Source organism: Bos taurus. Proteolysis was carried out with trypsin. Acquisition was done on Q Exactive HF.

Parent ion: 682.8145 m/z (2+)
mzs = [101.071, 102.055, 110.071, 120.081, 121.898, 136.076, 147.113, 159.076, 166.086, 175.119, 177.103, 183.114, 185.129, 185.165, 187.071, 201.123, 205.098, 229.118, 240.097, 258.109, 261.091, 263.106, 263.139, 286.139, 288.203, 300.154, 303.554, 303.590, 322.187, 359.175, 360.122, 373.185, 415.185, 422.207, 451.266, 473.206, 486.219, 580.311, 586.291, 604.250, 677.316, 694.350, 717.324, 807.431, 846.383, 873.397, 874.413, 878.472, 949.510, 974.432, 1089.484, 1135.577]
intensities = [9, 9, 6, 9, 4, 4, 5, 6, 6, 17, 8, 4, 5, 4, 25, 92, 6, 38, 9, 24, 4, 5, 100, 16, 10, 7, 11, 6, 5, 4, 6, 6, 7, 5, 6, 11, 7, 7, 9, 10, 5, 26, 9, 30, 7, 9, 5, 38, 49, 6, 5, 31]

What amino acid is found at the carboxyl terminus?
Phenylalanine, written F.

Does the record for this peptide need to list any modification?
Yes, as follows: oxidation on M3.

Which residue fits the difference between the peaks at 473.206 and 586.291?
Observed 113.085, residue mass 113.084, matched to leucine or isoleucine (L/I).

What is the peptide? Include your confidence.
IPM[Oxidation]DIMEQQPF [95%]

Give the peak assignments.
Q immonium at 101.071, E immonium at 102.055, F immonium at 120.081, y1 at 166.086, y2 at 263.139, internal PM[Oxidation]D at 360.122, y3-H2O at 373.185, b4 at 473.206, b5 at 586.291, internal PM[Oxidation]DIM at 604.250, b6 at 717.324, y7-H2O at 874.413, b8 at 974.432

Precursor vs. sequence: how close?
Error in ppm: -0.6 (calculated m/z 682.8149).

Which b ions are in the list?
b4, b5, b6 and b8.

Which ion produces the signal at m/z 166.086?
It is y1 at m/z 166.086: the last residue (F), charge 1+.

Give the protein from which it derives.
Electrogenic sodium bicarbonate cotransporter 1 (SLC4A4, Q9GL77), residues 1047 to 1057.